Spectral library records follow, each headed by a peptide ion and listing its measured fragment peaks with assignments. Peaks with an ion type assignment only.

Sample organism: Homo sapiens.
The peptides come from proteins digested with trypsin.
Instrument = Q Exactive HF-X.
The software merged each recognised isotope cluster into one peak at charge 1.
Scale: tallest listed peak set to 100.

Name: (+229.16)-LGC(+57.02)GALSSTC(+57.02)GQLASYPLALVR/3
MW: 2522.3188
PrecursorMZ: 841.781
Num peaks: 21
101.0709 19 immonium Q
133.0429 23 immonium C(cam)
136.0756 25 immonium Y
175.1189 38 y1
230.1701 100 whole tag
282.1811 14 int. PLA
343.2538 24 b1
346.1175 22 int. C(+57.02)GQ
617.3268 20 b4
668.4455 53 y6
688.3647 75 b5
801.4490 64 b6
831.5078 22 y7
870.4694 10 b7-H2O
888.4802 56 b7
918.5410 55 y8
975.5113 16 b8
989.5775 78 y9
1076.5602 21 b9
1102.6613 27 y10
1287.7391 10 y12
Confidence in the match: almost certain, 99%

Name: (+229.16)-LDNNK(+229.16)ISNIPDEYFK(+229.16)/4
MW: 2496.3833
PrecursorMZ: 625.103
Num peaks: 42
102.0548 2 immonium E
120.0807 13 immonium F
136.0757 23 immonium Y
185.0920 6 int. PD-CO
202.0819 2 int. SN
213.0868 17 int. PD
230.1701 24 whole tag
245.0767 2 int. DE
315.2592 2 a1
342.1293 15 int. PDE
343.2540 4 b1
376.2755 40 y1
458.2807 7 b2
505.1928 2 int. PDEY
523.3439 48 y2
572.3241 5 b3
669.3393 1 b4-NH3
686.3666 3 b4
686.4071 16 y3
797.4391 3 y4-H2O
815.4500 9 y4
930.4766 9 y5
1009.5207 3 y6-H2O
1015.6292 8 a5
1026.5959 2 b5-NH3
1027.5291 16 y6
1043.6241 47 b5
1128.7134 8 a6
1156.7081 17 b6
1215.7450 2 a7
1225.7302 8 b7-H2O
1243.7408 16 b7
1329.7882 20 a8
1339.7671 11 b8-H2O
1357.7834 100 b8
1442.8726 25 a9
1470.8672 22 b9
1665.9218 2 b11-NH3
1682.9465 13 b11
1783.9948 2 a12
1811.9897 6 b12
2497.3777 3 prec
Confidence in the match: almost certain, 99%

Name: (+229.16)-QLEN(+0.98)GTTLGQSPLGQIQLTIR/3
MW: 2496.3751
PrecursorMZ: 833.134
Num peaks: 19
101.0711 9 immonium Q
175.1191 20 y1
230.1704 100 whole tag
358.2291 9 b1
389.2509 8 y3
471.3144 11 b2
600.3555 19 b3
630.3923 9 y5
715.3838 25 b4
743.4790 9 y6
772.4047 10 b5
873.4520 6 b6
928.5598 32 y8
956.4905 25 b7-H2O
974.4998 16 b7
1041.6417 7 y9
1138.6948 46 y10
1144.6002 11 b9
1225.7261 10 y11
Confidence in the match: almost certain, 99%

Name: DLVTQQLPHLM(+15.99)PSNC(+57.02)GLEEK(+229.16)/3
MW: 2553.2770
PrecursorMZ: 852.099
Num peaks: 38
101.0709 7 immonium Q
110.0712 10 immonium H
201.1233 100 a2
207.1241 8 int. PH-CO
229.1183 86 b2
230.1136 17 int. TQ
230.1700 24 whole tag
235.1189 34 int. PH
251.1491 5 int. HL
257.1242 6 int. QQ
299.1348 4 int. PSN
328.1859 18 b3
348.2028 13 int. LPH
358.1719 14 int. TQQ
376.2755 28 y1
411.2236 5 b4-H2O
429.2342 7 b4
471.2558 4 int. TQQL
495.2382 14 int. PHLM(+15.99)
505.3185 26 y2
616.3506 5 y3-H2O
634.3611 31 y3
685.3502 3 b6
747.4464 9 y4
804.4678 22 y5
964.4940 15 y6
1078.5391 6 y7
1165.5743 5 y8
1245.5992 3 y9-NH3
1262.6241 54 y9
1345.6617 21 y10-CH4SO
1409.6545 5 y10
1458.7429 10 b13-H2O
1595.7964 8 y12-CH4SO
1659.8021 5 y12
1692.8575 27 y13-CH4SO
1756.8546 16 y13
1805.9413 3 y14-CH4SO
Confidence in the match: highly likely, 90%
Not ruled out: DLVTQQLP(+15.99)HLMPSNC(+57.02)GLEEK(+229.16), less likely, 5%